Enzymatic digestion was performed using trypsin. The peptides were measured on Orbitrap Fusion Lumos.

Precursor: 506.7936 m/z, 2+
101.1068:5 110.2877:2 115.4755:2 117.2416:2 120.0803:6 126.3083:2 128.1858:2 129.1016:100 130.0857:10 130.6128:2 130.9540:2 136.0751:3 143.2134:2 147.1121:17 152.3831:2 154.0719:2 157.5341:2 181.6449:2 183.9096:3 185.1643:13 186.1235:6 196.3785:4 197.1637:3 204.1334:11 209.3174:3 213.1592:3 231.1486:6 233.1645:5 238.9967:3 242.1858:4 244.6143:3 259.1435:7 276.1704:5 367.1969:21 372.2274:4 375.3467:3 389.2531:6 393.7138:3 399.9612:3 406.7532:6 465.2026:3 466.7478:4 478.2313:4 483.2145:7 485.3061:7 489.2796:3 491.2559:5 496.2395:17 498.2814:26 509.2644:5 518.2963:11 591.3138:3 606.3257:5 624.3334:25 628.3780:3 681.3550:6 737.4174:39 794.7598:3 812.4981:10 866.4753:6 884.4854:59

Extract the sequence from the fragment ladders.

The neutral mass of the precursor (m/z 506.7936, 2+) is 1011.573 Da.

y ladder (C-terminus first), start = water + proton (19.018):
y1 147.1121: +128.0943 = K
y2 204.1334: +57.0213 = G
y3 367.1969: +163.0635 = Y
y4 496.2395: +129.0426 = E
y5 624.3334: +128.0939 = K
y6 737.4174: +113.0840 = L/I
y7 884.4854: +147.0680 = F
The whole peptide (MH+) lies 128.09 above the last y ion, matching K

b ions in order from the N-terminus, measured from a proton (1.007):
b2 276.1704: +275.1631 = a gap that may be F + K (this step gives no order)
b3 389.2531: +113.0827 = L/I
b ion 866.4753: +477.2222 = a gap (residues unknown)
Delta (MH+ - H2O - last b): 128.09 = K

Matched to KFIKEYGK, 1011.575 Da calc. Note that the steps do not separate L from I.

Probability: 99%
Fragment annotation:
ion	m/z
y1 +K	147.1121
y2 +G	204.1334
y3 +Y	367.1969
y4 +E	496.2395
y5 +K	624.3334
y6 +I	737.4174
y7 +F	884.4854
b2 +KF	276.1704
b3 +I	389.2531
b7	866.4753
y1-H2O	129.1016
y1-NH3	130.0857
y2-H2O	186.1235
y4-H2O	478.2313
y5-H2O	606.3257
b2-NH3	259.1435
b3-NH3	372.2274
b5-H2O	628.3780
a1	101.1068
parent-NH3++	498.2814
internal IK	242.1858
internal FIKE	518.2963
imm. F	120.0803
imm. Y	136.0751